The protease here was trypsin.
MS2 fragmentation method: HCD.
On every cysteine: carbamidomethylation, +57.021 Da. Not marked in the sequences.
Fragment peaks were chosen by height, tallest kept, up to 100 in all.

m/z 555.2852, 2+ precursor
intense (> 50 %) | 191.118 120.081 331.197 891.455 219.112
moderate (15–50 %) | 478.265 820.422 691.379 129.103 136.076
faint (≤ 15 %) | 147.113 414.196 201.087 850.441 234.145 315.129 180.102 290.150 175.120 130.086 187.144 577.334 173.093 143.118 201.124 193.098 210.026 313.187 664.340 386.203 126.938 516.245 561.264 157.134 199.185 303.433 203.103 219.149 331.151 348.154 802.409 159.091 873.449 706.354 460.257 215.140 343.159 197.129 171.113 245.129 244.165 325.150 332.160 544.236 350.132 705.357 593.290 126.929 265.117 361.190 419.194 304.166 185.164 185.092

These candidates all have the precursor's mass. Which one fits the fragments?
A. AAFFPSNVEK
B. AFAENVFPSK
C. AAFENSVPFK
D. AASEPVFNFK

The answer is AFAENVFPSK, option B. Compare the matched b and y ions: 3 for A, 11 for B, 6 for C and 1 for D.

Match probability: 0.99
Fragment matches: 191.118: a2; 120.081: imm(F); 331.197: y3; 891.455: y8; 219.112: b2; 478.265: y4; 820.422: y7; 691.379: y6; 129.103: y1-H2O; 147.113: y1; 414.196: int. AENV; 201.087: int. AE; 234.145: y2; 315.129: int. AEN; 290.150: b3; 130.086: y1-NH3; 577.334: y5; 173.093: int. AE-CO; 313.187: y3-H2O; 348.154: int. FAE; 802.409: y7-H2O; 873.449: y8-H2O; 460.257: y4-H2O; 343.159: int. ENV; 245.129: int. FP; 325.150: int. ENV-H2O; 332.160: int. FPS; 361.190: int. NVF; 419.194: b4; 185.092: int. PS